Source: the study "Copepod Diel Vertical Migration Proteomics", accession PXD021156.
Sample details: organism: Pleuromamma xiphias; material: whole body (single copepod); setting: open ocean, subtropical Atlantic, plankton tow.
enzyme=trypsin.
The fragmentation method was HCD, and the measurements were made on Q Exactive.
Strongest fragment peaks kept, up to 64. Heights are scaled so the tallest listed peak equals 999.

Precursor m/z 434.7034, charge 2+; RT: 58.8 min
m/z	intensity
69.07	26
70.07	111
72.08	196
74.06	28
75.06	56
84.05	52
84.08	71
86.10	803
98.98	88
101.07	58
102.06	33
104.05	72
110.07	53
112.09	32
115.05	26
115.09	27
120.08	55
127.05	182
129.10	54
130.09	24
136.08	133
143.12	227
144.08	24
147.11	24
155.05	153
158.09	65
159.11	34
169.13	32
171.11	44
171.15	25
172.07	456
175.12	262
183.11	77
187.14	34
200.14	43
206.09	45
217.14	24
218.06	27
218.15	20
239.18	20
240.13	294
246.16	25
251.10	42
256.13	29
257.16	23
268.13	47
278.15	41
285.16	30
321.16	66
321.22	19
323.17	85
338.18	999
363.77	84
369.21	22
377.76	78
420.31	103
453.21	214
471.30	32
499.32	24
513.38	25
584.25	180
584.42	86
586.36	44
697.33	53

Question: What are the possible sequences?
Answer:
1) NGIMDYR [0.95]

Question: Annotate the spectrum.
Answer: 175.12 y1, 338.18 y2, 453.21 y3, 584.25 y4, 697.33 y5, 172.07 b2, 285.16 b3, 158.09 y1-NH3, 321.16 y2-NH3, 155.05 b2-NH3, 268.13 b3-NH3, 144.08 a2, 257.16 a3, 143.12 internal-GI-CO, 171.11 internal-GI, 86.10 immonium L/I, 104.05 immonium M, 112.09 immonium R-NH3, 136.08 immonium Y

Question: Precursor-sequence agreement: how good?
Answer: The theoretical m/z is 434.7027, which gives an error of +1.6 ppm.

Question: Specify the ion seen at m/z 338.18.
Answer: Peak at m/z 338.18, assigned y2: the last 2 residues (YR), charge 1+.

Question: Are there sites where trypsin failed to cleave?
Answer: No missed cleavages.

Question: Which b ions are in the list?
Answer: b2 and b3.